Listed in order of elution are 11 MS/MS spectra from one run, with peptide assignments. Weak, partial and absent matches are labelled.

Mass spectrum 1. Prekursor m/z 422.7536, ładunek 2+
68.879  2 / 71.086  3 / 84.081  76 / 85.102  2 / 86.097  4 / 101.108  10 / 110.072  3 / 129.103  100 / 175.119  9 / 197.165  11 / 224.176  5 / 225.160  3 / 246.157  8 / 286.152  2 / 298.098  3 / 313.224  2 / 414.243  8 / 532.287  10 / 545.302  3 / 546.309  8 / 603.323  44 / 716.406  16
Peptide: KLAGTAQR - highly likely
Calculated mass: 843.4926 Da; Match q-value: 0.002
What each peak is: imm(K-NH3) at 84.08 | imm(L/I) at 86.10 | a1 at 101.11 | y1 at 175.12 | b2-H2O at 224.18 | b2-NH3 at 225.16 | y2-NH3 at 286.15 | b3 at 313.22 | precursor-NH3^2+ at 414.24 | y5 at 532.29 | y6 at 603.32 | y7 at 716.41

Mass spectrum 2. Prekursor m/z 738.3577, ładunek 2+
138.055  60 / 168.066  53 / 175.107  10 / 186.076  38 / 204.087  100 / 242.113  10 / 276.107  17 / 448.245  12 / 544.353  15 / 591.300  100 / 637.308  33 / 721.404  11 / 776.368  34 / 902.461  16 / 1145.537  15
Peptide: TTGAGGEGDADIRQK - highly likely
Calculated mass: 1474.7012 Da; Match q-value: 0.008
What each peak is: a2 at 175.11 | b3-H2O at 242.11 | y4 at 544.35 | y13^2+ at 637.31 | y8 at 902.46 | y11 at 1145.54

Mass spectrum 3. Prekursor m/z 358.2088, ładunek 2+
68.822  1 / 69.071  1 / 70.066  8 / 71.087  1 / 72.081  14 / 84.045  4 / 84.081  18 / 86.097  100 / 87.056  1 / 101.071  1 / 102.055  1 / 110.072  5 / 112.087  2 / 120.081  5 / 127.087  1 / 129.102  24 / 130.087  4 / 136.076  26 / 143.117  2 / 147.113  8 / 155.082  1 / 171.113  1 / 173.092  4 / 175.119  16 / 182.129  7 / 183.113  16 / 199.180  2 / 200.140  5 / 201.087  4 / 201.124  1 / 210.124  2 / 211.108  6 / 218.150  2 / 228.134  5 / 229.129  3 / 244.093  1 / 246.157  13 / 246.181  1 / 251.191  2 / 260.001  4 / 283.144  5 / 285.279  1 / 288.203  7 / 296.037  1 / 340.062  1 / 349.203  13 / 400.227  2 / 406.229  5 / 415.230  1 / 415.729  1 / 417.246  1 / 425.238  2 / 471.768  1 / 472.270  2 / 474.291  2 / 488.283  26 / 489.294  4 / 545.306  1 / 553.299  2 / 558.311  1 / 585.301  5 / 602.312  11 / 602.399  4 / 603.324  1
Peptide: unknown

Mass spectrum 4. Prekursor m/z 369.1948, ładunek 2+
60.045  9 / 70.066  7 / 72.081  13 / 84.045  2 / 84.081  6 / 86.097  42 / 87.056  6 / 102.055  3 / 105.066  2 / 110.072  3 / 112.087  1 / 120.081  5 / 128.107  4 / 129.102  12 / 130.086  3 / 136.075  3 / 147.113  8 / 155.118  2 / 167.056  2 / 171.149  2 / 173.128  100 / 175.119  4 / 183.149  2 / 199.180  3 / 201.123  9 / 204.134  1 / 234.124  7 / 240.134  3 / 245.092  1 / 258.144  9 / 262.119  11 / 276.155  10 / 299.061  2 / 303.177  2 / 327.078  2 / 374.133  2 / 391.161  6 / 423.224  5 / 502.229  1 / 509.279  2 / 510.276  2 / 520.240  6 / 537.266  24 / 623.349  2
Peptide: TFAAAEK - about even
What each peak is: imm(E-H2O) at 84.05 | imm(K-NH3) at 84.08 | imm(E) at 102.06 | imm(F) at 120.08 | y1-H2O at 129.10 | y1-NH3 at 130.09 | y1 at 147.11 | y2-H2O at 258.14 | y2 at 276.16

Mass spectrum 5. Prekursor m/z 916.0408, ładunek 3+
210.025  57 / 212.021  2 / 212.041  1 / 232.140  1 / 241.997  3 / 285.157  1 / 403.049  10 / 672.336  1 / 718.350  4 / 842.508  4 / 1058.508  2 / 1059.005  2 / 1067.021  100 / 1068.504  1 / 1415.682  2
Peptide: unknown

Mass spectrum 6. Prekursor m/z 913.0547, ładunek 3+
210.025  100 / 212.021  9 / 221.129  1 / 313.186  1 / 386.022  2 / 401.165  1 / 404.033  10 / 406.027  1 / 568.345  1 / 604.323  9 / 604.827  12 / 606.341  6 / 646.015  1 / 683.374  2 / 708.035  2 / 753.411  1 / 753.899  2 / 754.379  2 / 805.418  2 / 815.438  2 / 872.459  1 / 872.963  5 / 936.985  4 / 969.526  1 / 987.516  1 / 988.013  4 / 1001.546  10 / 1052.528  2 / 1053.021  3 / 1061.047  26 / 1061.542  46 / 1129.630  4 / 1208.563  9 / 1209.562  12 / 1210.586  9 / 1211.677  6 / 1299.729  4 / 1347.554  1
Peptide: no reliable match

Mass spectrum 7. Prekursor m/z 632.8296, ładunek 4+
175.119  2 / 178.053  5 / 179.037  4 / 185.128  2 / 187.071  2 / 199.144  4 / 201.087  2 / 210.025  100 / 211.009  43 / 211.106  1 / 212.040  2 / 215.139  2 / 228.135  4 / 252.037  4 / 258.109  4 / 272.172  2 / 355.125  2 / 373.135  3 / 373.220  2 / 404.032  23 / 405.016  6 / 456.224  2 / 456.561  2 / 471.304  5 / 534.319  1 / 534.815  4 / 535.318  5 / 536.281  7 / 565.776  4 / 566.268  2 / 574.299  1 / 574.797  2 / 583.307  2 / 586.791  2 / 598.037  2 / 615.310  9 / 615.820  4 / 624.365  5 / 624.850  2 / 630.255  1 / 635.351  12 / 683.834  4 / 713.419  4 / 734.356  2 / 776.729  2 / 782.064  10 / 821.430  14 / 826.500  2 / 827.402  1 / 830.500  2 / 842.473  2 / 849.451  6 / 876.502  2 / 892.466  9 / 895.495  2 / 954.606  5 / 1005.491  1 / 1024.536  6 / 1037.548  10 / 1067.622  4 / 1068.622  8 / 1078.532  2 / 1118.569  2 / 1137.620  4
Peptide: ALPRPQAAAGQTHVAPQNEMERR - more likely than not
What each peak is: y1 at 175.12 | b2 at 185.13 | y11^3+ at 456.22 | y11^3+ M+1 at 456.56 | y9^2+ at 565.78 | y10^2+ at 615.31 | y11^2+ at 683.83 | y12^2+ at 734.36 | y21^3+ at 782.06 | b9 at 876.50

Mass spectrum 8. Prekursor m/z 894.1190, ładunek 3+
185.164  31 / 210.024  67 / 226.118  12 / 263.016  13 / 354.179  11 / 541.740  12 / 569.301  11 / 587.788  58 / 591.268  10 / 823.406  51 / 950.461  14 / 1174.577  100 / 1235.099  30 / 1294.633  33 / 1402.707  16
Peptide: VLPQQSKPGEDDVLPEMKEGENLK - about even
What each peak is: a2 at 185.16 | internal PQ at 226.12 | internal PQQ at 354.18 | internal PQQSK at 569.30 | y10^2+ at 587.79 | y22^3+ at 823.41 | y17^2+ at 950.46 | y10 at 1174.58 | b12 at 1294.63

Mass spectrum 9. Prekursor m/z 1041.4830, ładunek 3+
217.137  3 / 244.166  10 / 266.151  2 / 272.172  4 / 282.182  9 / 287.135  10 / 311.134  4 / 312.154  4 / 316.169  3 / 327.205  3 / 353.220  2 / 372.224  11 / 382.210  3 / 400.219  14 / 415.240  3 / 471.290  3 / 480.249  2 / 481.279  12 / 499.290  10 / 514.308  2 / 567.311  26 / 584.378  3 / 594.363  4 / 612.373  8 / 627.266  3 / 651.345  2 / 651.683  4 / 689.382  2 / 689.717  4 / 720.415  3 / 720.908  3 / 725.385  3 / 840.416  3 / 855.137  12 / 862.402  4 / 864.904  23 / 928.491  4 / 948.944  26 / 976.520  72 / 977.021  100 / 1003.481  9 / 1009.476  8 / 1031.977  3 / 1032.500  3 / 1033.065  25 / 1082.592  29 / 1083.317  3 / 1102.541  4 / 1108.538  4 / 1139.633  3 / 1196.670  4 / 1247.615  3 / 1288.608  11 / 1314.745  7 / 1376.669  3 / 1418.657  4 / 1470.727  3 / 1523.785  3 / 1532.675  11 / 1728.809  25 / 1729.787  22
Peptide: none found

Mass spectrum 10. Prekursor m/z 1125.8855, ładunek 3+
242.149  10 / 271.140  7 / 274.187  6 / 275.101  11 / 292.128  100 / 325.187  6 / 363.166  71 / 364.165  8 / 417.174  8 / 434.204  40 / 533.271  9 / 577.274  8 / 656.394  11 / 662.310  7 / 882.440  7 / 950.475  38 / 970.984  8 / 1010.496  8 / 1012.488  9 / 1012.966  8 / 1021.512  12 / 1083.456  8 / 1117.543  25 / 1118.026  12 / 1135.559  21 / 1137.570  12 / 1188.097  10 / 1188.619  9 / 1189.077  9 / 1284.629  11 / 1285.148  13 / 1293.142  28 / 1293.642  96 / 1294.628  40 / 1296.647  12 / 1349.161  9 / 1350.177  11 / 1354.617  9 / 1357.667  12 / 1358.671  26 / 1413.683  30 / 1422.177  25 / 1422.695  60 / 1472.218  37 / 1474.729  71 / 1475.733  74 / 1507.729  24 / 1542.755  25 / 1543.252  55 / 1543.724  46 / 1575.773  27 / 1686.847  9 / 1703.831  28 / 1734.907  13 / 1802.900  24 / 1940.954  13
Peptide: YQAAVEEPINASYHVQTPELNAPYIAEMAR - almost certain
Calculated mass: 3374.6241 Da; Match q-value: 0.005
What each peak is: internal AAV at 242.15 | internal QAA at 271.14 | b2-NH3 at 275.10 | b2 at 292.13 | internal PIN at 325.19 | b3 at 363.17 | b4-NH3 at 417.17 | b4 at 434.20 | b5 at 533.27 | y5 at 577.27 | b6 at 662.31 | y8 at 950.48 | y9 at 1021.51 | y10-H2O at 1117.54 | y10 at 1135.56 | y23-NH3^2+ at 1284.63 | y23^2+ at 1293.14 | y24-NH3^2+ at 1349.16 | y24^2+ at 1357.67 | y25-NH3^2+ at 1413.68 | y25^2+ at 1422.18 | y13 at 1474.73 | y13 M+1 at 1475.73 | y28^2+ at 1542.76 | y28^2+ M+1 at 1543.25 | y14 at 1575.77 | y15 at 1703.83 | y16 at 1802.90

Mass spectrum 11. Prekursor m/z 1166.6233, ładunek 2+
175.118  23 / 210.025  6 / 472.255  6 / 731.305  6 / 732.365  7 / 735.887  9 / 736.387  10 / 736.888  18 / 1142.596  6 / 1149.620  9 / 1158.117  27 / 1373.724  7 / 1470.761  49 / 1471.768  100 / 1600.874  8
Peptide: no confident match

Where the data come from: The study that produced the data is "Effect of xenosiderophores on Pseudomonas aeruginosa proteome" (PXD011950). Sample source (organism): Pseudomonas aeruginosa PAO1. The study asks how Pseudomonas aeruginosa changes its proteome when it senses siderophores made by other microbes (xenosiderophores). PAO1 was grown under iron starvation with or without different xenosiderophores, and cell lysates were analysed by shotgun proteomics in biological triplicates. The sample: strain: PAO1; material: cell lysate; medium: iron-starvation medium. Protease for the digest: trypsin. Data acquired on Q Exactive.